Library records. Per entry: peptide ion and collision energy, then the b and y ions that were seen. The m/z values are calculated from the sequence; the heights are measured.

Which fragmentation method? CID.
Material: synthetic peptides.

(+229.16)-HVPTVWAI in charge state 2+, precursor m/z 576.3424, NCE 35
367.229 1 [b1]
382.237 5 [b5(2+)]
389.218 5 [y3]
466.298 7 [b2]
475.276 20 [b6(2+)]
488.287 3 [y4]
510.795 100 [b7(2+)]
563.350 2 [b3]
664.398 2 [b4]
686.387 5 [y6]
763.466 15 [b5]
785.456 4 [y7]
949.546 2 [b6]

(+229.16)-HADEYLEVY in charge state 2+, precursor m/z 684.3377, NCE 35
281.150 3 [y2]
341.672 1 [b4(2+)]
423.203 3 [b5(2+)]
479.745 7 [b6(2+)]
544.267 100 [b7(2+)]
593.801 69 [b8(2+)]
845.399 4 [b5]
958.483 6 [b6]
1087.526 13 [b7]

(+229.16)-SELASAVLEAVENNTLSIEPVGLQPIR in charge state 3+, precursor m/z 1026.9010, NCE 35
385.256 14 [y3]
446.245 2 [b2]
504.795 2 [y9(2+)]
513.314 13 [y4]
559.329 4 [b3]
626.398 4 [y5]
630.366 5 [b4]
683.420 33 [y6]
711.919 1 [y13(2+)]
717.398 3 [b5]
768.941 1 [y14(2+)]
782.488 2 [y7]
788.435 7 [b6]
825.962 2 [y15(2+)]
879.541 100 [y8]
887.504 19 [b7]
890.484 2 [y16(2+)]
940.018 4 [y17(2+)]
975.536 2 [y18(2+)]
1000.588 16 [b8]
1008.584 62 [y9]
1121.668 9 [y10]
1129.630 19 [b9]
1146.134 2 [y21(2+)]
1181.652 3 [y22(2+)]
1200.667 16 [b10]
1208.700 24 [y11]
1225.168 1 [y23(2+)]
1299.736 28 [b11]
1317.229 2 [y25(2+)]
1321.784 3 [y12]
1422.832 3 [y13]
1428.778 8 [b12]
1536.874 1 [y14]
1542.821 4 [b13]
1656.864 2 [b14]
1757.912 1 [b15]
1870.996 5 [b16]

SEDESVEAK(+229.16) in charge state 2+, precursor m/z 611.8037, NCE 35
217.082 2 [b2]
332.109 7 [b3]
376.276 45 [y1]
446.253 3 [y6(2+)]
447.313 50 [y2]
461.151 9 [b4]
503.766 5 [y7(2+)]
548.183 8 [b5]
568.288 2 [y8(2+)]
576.355 100 [y3]
647.252 21 [b6]
675.424 20 [y4]
762.456 18 [y5]
776.294 14 [b7]
847.332 14 [b8]
891.498 3 [y6]
1006.525 3 [y7]

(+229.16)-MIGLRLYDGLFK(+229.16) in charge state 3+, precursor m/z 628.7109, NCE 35
361.211 7 [b1]
376.276 12 [y1]
400.754 12 [b5(2+)]
457.296 2 [b6(2+)]
474.295 4 [b2]
523.344 21 [y2]
531.316 7 [b3]
538.828 4 [b7(2+)]
596.341 100 [b8(2+)]
636.428 3 [y3]
644.400 4 [b4]
681.394 2 [b10(2+)]
693.450 90 [y4]
705.919 4 [y10(2+)]
754.928 2 [b11(2+)]
762.461 14 [y11(2+)]
808.477 8 [y5]
971.540 3 [y6]
1084.624 3 [y7]
1191.676 3 [b8]

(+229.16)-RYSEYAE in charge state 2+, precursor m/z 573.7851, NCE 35
219.098 11 [y2]
382.161 4 [y3]
383.208 82 [b4(2+)]
386.271 11 [b1]
464.740 49 [b5(2+)]
500.258 100 [b6(2+)]
511.203 3 [y4]
549.335 9 [b2]
636.367 3 [b3]
761.299 2 [y6]
765.409 11 [b4]
928.473 17 [b5]
999.510 13 [b6]

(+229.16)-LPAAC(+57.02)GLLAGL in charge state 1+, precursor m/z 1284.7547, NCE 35
511.344 5 [b3]
582.381 8 [b4]
742.412 10 [b5]
774.418 1 [y8]
799.433 13 [b6]
912.517 52 [b7]
942.508 38 [y10]
1025.602 84 [b8]
1096.639 100 [b9]
1153.660 29 [b10]

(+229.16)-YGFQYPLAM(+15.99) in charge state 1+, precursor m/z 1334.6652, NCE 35
393.234 1 [b1]
447.227 2 [y4]
450.255 3 [b2]
597.323 9 [b3]
610.291 2 [y5]
725.382 39 [b4]
888.445 100 [b5]
942.439 2 [y8]
985.498 3 [b6]
1098.582 30 [b7]
1169.619 88 [b8]

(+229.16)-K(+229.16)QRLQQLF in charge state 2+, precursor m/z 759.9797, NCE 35
407.229 1 [y3]
492.840 4 [b4(2+)]
556.869 29 [b5(2+)]
587.428 13 [b1]
620.898 100 [b6(2+)]
648.372 2 [y5]
677.440 78 [b7(2+)]
715.487 10 [b2]
804.473 5 [y6]
871.588 4 [b3]
932.531 11 [y7]
984.672 2 [b4]
1112.730 5 [b5]
1240.789 1 [b6]

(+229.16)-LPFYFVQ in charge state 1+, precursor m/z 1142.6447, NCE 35
343.254 30 [b1]
393.213 5 [y3]
440.307 4 [b2]
556.277 58 [y4]
587.375 29 [b3]
750.439 69 [b4]
800.398 44 [y6]
897.507 100 [b5]
996.576 67 [b6]

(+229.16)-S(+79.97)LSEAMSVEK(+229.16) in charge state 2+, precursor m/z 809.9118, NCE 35
376.276 100 [y1]
397.169 16 [b1]
411.733 26 [y5(2+)]
447.252 5 [y6(2+)]
505.318 28 [y2]
510.253 4 [b2]
511.773 2 [y7(2+)]
555.289 3 [y8(2+)]
597.285 5 [b3]
604.387 34 [y3]
691.419 52 [y4]
726.327 33 [b4]
797.364 20 [b5]
822.459 38 [y5]
893.496 69 [y6]
928.405 20 [b6]
1015.437 35 [b7]
1022.539 14 [y7]
1109.571 35 [y8]
1114.505 4 [b8]
1222.655 40 [y9]
1243.548 36 [b9]

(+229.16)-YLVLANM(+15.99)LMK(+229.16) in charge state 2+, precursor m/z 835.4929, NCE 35
376.276 67 [y1]
393.234 33 [b1]
506.318 67 [b2]
507.316 17 [y2]
605.386 100 [b3]
718.470 67 [b4]
767.436 17 [y4]
789.507 67 [b5]
881.479 33 [y5]
903.550 17 [b6]
952.516 33 [y6]
1065.600 50 [y7]
1164.668 33 [y8]
1277.752 17 [y9]
1294.710 17 [b9]

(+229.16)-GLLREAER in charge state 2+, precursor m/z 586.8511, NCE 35
175.119 20 [y1]
287.192 4 [b1]
304.162 4 [y2]
335.234 4 [b4(2+)]
375.199 24 [y3]
387.217 2 [y6(2+)]
399.755 4 [b5(2+)]
400.276 6 [b2]
435.274 8 [b6(2+)]
443.759 6 [y7(2+)]
499.795 37 [b7(2+)]
504.241 10 [y4]
513.360 10 [b3]
669.461 10 [b4]
773.426 2 [y6]
798.503 22 [b5]
869.541 8 [b6]
886.510 2 [y7]
998.583 100 [b7]